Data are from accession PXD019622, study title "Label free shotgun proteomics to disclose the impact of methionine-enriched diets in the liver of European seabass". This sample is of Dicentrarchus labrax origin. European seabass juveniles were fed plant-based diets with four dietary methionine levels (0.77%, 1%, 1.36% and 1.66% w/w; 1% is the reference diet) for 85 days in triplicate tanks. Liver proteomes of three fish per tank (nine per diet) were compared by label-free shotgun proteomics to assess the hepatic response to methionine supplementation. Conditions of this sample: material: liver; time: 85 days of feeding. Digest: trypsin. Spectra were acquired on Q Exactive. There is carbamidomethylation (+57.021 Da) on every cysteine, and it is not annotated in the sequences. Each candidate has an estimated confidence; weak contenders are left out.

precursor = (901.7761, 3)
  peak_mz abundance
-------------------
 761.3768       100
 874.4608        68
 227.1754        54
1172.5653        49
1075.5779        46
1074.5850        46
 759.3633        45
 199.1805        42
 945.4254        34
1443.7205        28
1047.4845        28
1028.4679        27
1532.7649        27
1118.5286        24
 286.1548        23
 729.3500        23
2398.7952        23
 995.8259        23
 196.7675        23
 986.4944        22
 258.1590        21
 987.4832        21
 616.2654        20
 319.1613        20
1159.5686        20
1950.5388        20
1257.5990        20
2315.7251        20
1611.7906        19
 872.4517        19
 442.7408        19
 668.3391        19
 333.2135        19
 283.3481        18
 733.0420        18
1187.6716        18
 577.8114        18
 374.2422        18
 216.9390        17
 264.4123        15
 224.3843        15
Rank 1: TRDQDLTDTITGTLWNLSSHDSVK (fairly confident, 90%)
Mods: none
Theoretical neutral mass: 2702.3148 Da
Precursor error: -3.1 ppm
Explained intensity: 29%
Bonds covered: 11 of 23
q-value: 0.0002
Precursor neutral mass: 2702.306 Da
Ions assigned: b2 at 258.1590; y3 at 333.2135; b5 at 616.2654; b6 at 729.3500; y7 at 759.3633; y8 at 872.4517; b8 at 945.4254; y9 at 986.4944; b9-H2O at 1028.4679; b10 at 1159.5686; y10 at 1172.5653; y13 at 1443.7205
Further peaks fit a co-eluting peptide: IIFPTSEDKDQELITVIGTEEAVR (3+), giving b2 at 227.1754; b3 at 374.2422; y7 at 761.3768; y8 at 874.4608; y10 at 1074.5850